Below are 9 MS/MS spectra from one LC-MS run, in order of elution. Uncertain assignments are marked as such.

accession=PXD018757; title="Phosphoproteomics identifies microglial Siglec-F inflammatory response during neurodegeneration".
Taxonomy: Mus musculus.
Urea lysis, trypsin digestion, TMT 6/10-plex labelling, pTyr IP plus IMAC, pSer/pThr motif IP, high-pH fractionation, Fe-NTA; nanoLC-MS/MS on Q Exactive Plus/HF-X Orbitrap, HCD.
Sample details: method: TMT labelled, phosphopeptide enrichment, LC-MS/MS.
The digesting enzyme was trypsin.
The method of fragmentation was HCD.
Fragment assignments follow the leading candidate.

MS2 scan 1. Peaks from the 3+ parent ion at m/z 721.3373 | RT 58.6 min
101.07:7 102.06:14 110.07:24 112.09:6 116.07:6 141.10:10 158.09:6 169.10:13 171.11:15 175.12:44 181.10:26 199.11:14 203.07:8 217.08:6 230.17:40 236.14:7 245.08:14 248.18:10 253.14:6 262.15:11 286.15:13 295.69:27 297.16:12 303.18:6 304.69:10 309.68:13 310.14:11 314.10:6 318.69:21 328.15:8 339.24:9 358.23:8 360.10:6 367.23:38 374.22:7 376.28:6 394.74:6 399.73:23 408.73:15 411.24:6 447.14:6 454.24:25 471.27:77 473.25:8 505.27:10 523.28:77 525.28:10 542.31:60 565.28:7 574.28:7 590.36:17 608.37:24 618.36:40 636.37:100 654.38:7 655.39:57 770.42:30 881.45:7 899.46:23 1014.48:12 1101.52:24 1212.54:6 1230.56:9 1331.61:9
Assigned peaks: 101.07 is immonium Q | 102.06 is immonium E | 110.07 is immonium H | 112.09 is immonium R-NH3 | 141.10 is int(AP-CO) | 158.09 is y1-NH3 | 169.10 is int(AP) | 171.11 is int(PT-CO) | 175.12 is y1 | 181.10 is int(PT-H2O) | 199.11 is int(PT) | 203.07 is int(SD) | 217.08 is int(ES) | 230.17 is whole tag | 236.14 is y4++ | 245.08 is int(DE) | 262.15 is b3-H3PO4++ | 286.15 is y2-NH3 | 297.16 is int(PAQ) | 303.18 is y2 | 310.14 is int(PTE-H2O) | 318.69 is b4-H3PO4++ | 328.15 is int(PTE) | 339.24 is a1 | 360.10 is int(DED) | 367.23 is b1 | 374.22 is y3 | 447.14 is int(SDED) | 454.24 is y4-NH3 | 471.27 is y4 | 523.28 is b3-H3PO4 | 525.28 is y5-NH3 | 542.31 is y5 | 636.37 is b4-H3PO4 | 655.39 is y6 | 770.42 is y7 | 881.45 is y8-H2O | 899.46 is y8 | 1014.48 is y9 | 1101.52 is y10 | 1212.54 is y11-H2O | 1230.56 is y11 | 1331.61 is y12
Proposed peptide: [TMT6plex]-HSS[Phospho]LPTESDEDIAPAQR
Confidence: 75%
Not ruled out: [TMT6plex]-HS[Phospho]SLPTESDEDIAPAQR [25%]
Protein match: AP-3 complex subunit delta-1 (Ap3d1, O54774)

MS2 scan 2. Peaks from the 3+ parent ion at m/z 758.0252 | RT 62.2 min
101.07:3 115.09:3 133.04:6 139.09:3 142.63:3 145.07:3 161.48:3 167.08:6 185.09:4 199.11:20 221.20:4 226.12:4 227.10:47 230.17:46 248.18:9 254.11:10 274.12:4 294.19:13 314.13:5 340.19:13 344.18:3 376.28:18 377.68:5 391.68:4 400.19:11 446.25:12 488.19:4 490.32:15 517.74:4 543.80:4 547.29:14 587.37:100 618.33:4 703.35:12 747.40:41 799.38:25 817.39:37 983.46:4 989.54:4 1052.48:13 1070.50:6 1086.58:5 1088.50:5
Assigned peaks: 133.04 is immonium C(cam) | 167.08 is int(PS-H2O) | 185.09 is int(PS) | 199.11 is int(PE-CO) | 227.10 is int(PE) | 230.17 is whole tag | 274.12 is int(IC[Carbamidomethyl]) | 294.19 is y3++ | 314.13 is int(SPE) | 340.19 is int(PEI) | 376.28 is y1 | 446.25 is b2 | 490.32 is y2 | 543.80 is y7++ | 547.29 is b3 | 587.37 is y3 | 703.35 is b5-H3PO4 | 747.40 is y4 | 817.39 is b6-H3PO4 | 989.54 is y6 | 1086.58 is y7 | 1088.50 is b9-H3PO4
Proposed peptide: [TMT6plex]-SETSS[Phospho]NPSSPEIC[Carbamidomethyl]PNK[TMT6plex]
Confidence: 55%
Not ruled out: [TMT6plex]-SETS[Phospho]SNPSSPEIC[Carbamidomethyl]PNK[TMT6plex] [30%]; [TMT6plex]-SETSSNPSS[Phospho]PEIC[Carbamidomethyl]PNK[TMT6plex] [10%]
Protein match: Rap1 GTPase-activating protein 2 (Rap1gap2, Q5SVL6)

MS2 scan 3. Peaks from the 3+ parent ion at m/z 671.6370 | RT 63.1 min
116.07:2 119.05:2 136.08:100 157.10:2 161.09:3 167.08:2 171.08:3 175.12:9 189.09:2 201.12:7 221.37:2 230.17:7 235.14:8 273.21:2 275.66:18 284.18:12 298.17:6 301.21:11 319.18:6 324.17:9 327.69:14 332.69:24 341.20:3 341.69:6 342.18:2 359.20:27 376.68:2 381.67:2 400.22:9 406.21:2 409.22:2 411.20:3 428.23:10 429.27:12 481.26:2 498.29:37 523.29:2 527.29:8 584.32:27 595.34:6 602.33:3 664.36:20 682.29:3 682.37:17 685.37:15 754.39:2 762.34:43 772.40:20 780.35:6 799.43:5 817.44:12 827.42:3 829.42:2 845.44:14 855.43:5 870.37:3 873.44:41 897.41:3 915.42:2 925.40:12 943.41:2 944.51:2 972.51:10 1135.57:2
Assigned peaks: 136.08 is immonium Y | 157.10 is int(GV) | 161.09 is int(TS-CO) | 171.08 is int(TS-H2O) | 175.12 is y1 | 189.09 is int(TS) | 201.12 is int(VT) | 230.17 is whole tag | 273.21 is a1 | 301.21 is b1 | 341.20 is y3-H2O | 342.18 is y3-NH3 | 359.20 is y3 | 428.23 is y4-H3PO4 | 429.27 is b2 | 498.29 is b3-H3PO4 | 527.29 is y5-H3PO4 | 584.32 is y6-H3PO4 | 595.34 is b4-H3PO4 | 682.29 is y6 | 682.37 is b5-H3PO4 | 685.37 is y7-H3PO4 | 762.34 is b5-H2O | 772.40 is y8-H3PO4 | 780.35 is b5 | 845.44 is b6-H3PO4 | 870.37 is y8 | 873.44 is y9-H3PO4 | 915.42 is a6 | 925.40 is b6-H2O | 943.41 is b6 | 944.51 is b7-H3PO4 | 972.51 is y10-H3PO4 | 1135.57 is y11-H3PO4
Proposed peptide: [TMT6plex]-AQS[Phospho]PSYVTSTGVS[Phospho]PSR
Confidence: 99%
Calculated mass: 2011.8856 Da | Precursor error: +1.8 ppm | Share of listed intensity explained: 71% | Protein match: Plakophilin-4 (Pkp4, Q68FH0)

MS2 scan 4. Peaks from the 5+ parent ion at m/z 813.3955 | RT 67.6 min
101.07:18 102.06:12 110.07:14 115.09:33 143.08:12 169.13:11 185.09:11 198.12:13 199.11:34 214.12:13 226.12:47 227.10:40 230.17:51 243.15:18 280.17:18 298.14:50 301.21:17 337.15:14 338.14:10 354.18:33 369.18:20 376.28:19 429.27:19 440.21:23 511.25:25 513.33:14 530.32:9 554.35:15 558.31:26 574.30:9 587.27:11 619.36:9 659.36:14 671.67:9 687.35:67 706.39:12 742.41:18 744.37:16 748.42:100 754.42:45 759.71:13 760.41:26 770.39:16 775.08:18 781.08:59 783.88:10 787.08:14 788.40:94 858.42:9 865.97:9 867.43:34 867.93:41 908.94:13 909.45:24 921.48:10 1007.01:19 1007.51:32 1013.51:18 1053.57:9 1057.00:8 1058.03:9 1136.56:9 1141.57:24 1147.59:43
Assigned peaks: 101.07 is immonium Q | 102.06 is immonium E | 110.07 is immonium H | 214.12 is int(AAA) | 226.12 is int(PAG) | 230.17 is whole tag | 298.14 is int(PEA) | 301.21 is b1 | 354.18 is int(PQQ) | 369.18 is int(PEAA) | 376.28 is y1 | 429.27 is b2 | 440.21 is int(PEAAA) | 511.25 is int(PEAAAA) | 530.32 is a3 | 558.31 is b3 | 574.30 is y8++ | 587.27 is int(PAGHSH) | 619.36 is y3 | 659.36 is a4 | 687.35 is b4 | 706.39 is y4 | 760.41 is a5 | 770.39 is b5-H2O | 788.40 is b5 | 858.42 is y14-H2O++ | 867.43 is y14++ | 867.93 is y14++ 13C | 908.94 is y15-H3PO4++ | 909.45 is y15-H3PO4++ 13C | 921.48 is y6 | 1007.01 is y17-H3PO4++ | 1007.51 is y17-H3PO4++ 13C | 1013.51 is b7 | 1141.57 is b8 | 1147.59 is y8
Proposed peptide: [TMT6plex]-AQEETPQQPEAAAAVTTPVT[Phospho]PAGHSHPETNSNEK[TMT6plex]
Confidence: 70%
Not ruled out: [TMT6plex]-AQEETPQQPEAAAAVTTPVTPAGHS[Phospho]HPETNSNEK[TMT6plex] [20%]; other [10%]
Protein match: Band 4.1-like protein 1 (Epb41l1, Q9Z2H5)

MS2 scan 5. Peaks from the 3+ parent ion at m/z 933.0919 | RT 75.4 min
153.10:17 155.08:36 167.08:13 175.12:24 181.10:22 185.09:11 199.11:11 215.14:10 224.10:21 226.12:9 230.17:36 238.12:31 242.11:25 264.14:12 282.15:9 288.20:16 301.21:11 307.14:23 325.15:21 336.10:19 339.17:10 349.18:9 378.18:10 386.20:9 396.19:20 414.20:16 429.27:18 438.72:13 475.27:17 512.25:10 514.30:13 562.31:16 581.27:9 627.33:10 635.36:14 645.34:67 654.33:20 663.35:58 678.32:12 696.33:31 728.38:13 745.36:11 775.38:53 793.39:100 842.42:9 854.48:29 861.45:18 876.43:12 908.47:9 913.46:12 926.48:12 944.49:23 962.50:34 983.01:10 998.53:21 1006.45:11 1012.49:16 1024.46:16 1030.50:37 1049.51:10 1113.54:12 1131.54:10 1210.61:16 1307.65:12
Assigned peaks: 155.08 is int(PG) | 167.08 is int(PS-H2O) | 175.12 is y1 | 181.10 is int(TP-H2O) | 185.09 is int(PS) | 199.11 is int(TP) | 215.14 is int(IT) | 230.17 is whole tag | 264.14 is int(PPS-H2O) | 282.15 is int(PPS) | 336.10 is int(PGT[Phospho]) | 349.18 is y3 | 438.72 is y8-H3PO4++ | 475.27 is b3 | 512.25 is y4 | 562.31 is b4 | 581.27 is y5-H2O | 635.36 is a5 | 645.34 is b5-H2O | 663.35 is b5 | 678.32 is y6-H2O | 696.33 is y6 | 775.38 is y7-H2O | 793.39 is y7 | 861.45 is b7 | 876.43 is y8-H3PO4 | 944.49 is b8-H2O | 962.50 is b8 | 1030.50 is y10-H3PO4 | 1131.54 is y11-H3PO4
Proposed peptide: [TMT6plex]-SGTSTPTTPGS[Phospho]TAITPGT[Phospho]PPSYSSR
Confidence: 30%
Not ruled out: [TMT6plex]-SGTSTPTT[Phospho]PGSTAITPGT[Phospho]PPSYSSR [25%]; [TMT6plex]-SGTSTPTTPGST[Phospho]AITPGT[Phospho]PPSYSSR [25%]; [TMT6plex]-SGTSTPTTPGSTAIT[Phospho]PGT[Phospho]PPSYSSR [5%]; other [15%]
Protein match: Microtubule-associated protein 2 (Map2, P20357)

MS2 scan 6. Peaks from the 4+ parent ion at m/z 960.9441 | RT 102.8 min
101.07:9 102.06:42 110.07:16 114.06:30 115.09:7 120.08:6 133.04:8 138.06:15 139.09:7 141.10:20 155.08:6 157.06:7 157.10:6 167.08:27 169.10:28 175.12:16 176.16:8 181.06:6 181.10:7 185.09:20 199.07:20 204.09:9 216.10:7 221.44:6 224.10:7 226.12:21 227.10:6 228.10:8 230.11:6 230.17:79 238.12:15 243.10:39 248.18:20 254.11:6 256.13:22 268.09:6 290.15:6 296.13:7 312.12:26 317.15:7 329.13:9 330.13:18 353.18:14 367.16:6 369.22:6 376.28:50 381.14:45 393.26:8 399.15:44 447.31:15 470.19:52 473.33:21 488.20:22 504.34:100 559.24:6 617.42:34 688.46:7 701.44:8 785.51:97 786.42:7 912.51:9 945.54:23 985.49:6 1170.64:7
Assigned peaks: 101.07 is immonium Q | 102.06 is immonium E | 114.06 is b1 | 133.04 is immonium C(cam) | 141.10 is int(PA-CO) | 155.08 is int(PG) | 157.10 is int(PS-CO) | 167.08 is int(PS-H2O) | 169.10 is int(PA) | 185.09 is int(PS) | 216.10 is int(SGA) | 226.12 is int(PGA) | 227.10 is int(EP) | 230.11 is int(TQ) | 230.17 is whole tag | 238.12 is int(PSA-H2O) | 243.10 is b2 | 256.13 is int(PSA) | 312.12 is b3-H2O | 317.15 is int(SSAA) | 329.13 is int(AC[Carbamidomethyl]P) | 330.13 is b3 | 369.22 is int(PSAL) | 376.28 is y1 | 393.26 is y6++ | 399.15 is b4-H2O | 447.31 is y2 | 470.19 is b5-H2O | 488.20 is b5 | 504.34 is y3 | 559.24 is b6 | 617.42 is y4 | 688.46 is y5 | 785.51 is y6 | 945.54 is y7 | 1170.64 is y10
Proposed peptide: [Acetyl]-AESSAATQS[Phospho]PSVSSSSSGAEPSALGGGGGSPGAC[Carbamidomethyl]PALGAK[TMT6plex]
Confidence: 70%
Not ruled out: [Acetyl]-AESSAAT[Phospho]QSPSVSSSSSGAEPSALGGGGGSPGAC[Carbamidomethyl]PALGAK[TMT6plex] [5%]; other [25%]

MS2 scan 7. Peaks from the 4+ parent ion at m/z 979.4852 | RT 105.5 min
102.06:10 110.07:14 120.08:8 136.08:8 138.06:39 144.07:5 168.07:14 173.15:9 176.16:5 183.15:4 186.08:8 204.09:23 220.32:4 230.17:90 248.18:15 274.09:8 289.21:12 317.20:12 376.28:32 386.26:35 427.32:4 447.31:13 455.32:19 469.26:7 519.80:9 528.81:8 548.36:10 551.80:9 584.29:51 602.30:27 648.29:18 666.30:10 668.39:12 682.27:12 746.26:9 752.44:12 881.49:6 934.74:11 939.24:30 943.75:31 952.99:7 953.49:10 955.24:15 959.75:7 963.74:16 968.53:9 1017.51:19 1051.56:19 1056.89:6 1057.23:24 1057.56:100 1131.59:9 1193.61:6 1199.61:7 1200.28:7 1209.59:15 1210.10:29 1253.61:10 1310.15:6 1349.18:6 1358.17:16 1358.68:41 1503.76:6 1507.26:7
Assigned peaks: 102.06 is immonium E | 120.08 is immonium F | 136.08 is immonium Y | 230.17 is whole tag | 289.21 is a1 | 317.20 is b1 | 376.28 is y1 | 447.31 is y2 | 548.36 is y3 | 551.80 is b6-H3PO4++ | 648.29 is b4-H3PO4 | 682.27 is b4-CH4SO | 746.26 is b4 | 752.44 is y5 | 881.49 is y6 | 952.99 is y15++ | 953.49 is y15++ 13C | 968.53 is y7 | 1017.51 is y16++ | 1057.23 is y25+++ | 1131.59 is y8 | 1209.59 is y20++ | 1210.10 is y20++ 13C | 1349.18 is y23-H2O++ | 1358.17 is y23++ | 1358.68 is y23++ 13C | 1503.76 is y11
Proposed peptide: [TMT6plex]-SM[Oxidation]S[Phospho]DPK[TMT6plex]PLSPTADESSRAPFQYSEGFTAK[TMT6plex]
Confidence: 85%
Not ruled out: [TMT6plex]-SM[Oxidation]SDPK[TMT6plex]PLS[Phospho]PTADESSRAPFQYSEGFTAK[TMT6plex] [10%]
Calculated mass: 3913.9054 Da | Precursor error: +1.6 ppm | Share of listed intensity explained: 42% | Protein match: Protein piccolo (Pclo, Q9QYX7)

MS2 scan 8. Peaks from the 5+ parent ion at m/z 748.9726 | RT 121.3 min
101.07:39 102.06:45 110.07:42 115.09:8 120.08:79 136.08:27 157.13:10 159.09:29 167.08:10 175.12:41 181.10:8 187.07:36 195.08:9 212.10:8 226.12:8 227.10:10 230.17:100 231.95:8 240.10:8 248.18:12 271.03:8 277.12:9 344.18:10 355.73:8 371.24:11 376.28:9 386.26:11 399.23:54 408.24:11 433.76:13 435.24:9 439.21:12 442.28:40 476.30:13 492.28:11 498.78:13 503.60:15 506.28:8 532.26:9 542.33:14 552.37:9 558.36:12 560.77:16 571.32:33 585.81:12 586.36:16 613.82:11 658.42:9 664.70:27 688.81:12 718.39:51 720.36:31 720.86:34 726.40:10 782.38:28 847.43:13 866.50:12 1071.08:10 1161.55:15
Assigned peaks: 101.07 is immonium Q | 102.06 is immonium E | 120.08 is immonium F | 159.09 is immonium W | 175.12 is y1 | 226.12 is int(PAG) | 230.17 is whole tag | 371.24 is y3-CH4SO | 399.23 is b6-H3PO4++ | 435.24 is y3 | 439.21 is b6-H2O++ | 442.28 is y4-CH4SO | 506.28 is y4 | 532.26 is b8++ | 542.33 is b3-H3PO4 | 552.37 is int(PPK[TMT6plex]) | 560.77 is b9++ | 571.32 is y5-CH4SO | 688.81 is b12-NH3++ | 718.39 is y6-CH4SO | 720.36 is b14-H3PO4++ | 720.86 is b14-H3PO4++ 13C | 782.38 is y6 | 847.43 is y7-CH4SO | 866.50 is int(PPK[TMT6plex]WQ) | 1161.55 is y10-CH4SO
Proposed peptide: [TMT6plex]-SRS[Phospho]PGTPAGEGSGSPPK[TMT6plex]WQIGEQEFEALM[Oxidation]R
Confidence: 40%
Not ruled out: [TMT6plex]-SRSPGT[Phospho]PAGEGSGSPPK[TMT6plex]WQIGEQEFEALM[Oxidation]R [40%]; [TMT6plex]-S[Phospho]RSPGTPAGEGSGSPPK[TMT6plex]WQIGEQEFEALM[Oxidation]R [5%]; other [15%]
Protein match: Alpha-adducin (Add1, Q9QYC0)

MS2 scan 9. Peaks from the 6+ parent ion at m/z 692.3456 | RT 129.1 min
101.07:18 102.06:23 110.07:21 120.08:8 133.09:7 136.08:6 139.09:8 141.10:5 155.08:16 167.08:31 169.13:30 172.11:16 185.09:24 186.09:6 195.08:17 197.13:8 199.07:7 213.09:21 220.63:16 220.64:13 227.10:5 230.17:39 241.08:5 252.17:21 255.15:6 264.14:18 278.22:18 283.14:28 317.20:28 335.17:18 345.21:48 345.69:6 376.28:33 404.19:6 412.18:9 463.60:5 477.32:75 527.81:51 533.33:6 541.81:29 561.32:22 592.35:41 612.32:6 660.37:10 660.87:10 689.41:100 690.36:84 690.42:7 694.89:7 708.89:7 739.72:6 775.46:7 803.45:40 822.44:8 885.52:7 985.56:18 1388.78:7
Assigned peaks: 101.07 is immonium Q | 102.06 is immonium E | 120.08 is immonium F | 155.08 is int(PG) | 167.08 is int(PS-H2O) | 169.13 is int(VP-CO) | 185.09 is int(PS) | 186.09 is int(GQ) | 197.13 is int(VP) | 213.09 is int(PD) | 227.10 is int(PE) | 230.17 is whole tag | 283.14 is int(PGQ) | 317.20 is b1 | 345.21 is y4++ | 376.28 is y1 | 412.18 is int(PGQE) | 477.32 is y2 | 533.33 is a3 | 561.32 is b3 | 592.35 is y3 | 689.41 is y4 | 690.36 is b4 | 775.46 is a5 | 803.45 is b5 | 985.56 is b7-H3PO4
Proposed peptide: [TMT6plex]-SPFEIIS[Phospho]PPAS[Phospho]PPEMTGQRVPSAPGQESPVPDTK[TMT6plex]
Confidence: 40%
Not ruled out: [TMT6plex]-SPFEIIS[Phospho]PPASPPEMTGQRVPSAPGQES[Phospho]PVPDTK[TMT6plex] [35%]; [TMT6plex]-SPFEIIS[Phospho]PPASPPEMTGQRVPS[Phospho]APGQESPVPDTK[TMT6plex] [5%]; other [20%]
Protein match: Microtubule-associated protein 1A (Map1a, Q9QYR6)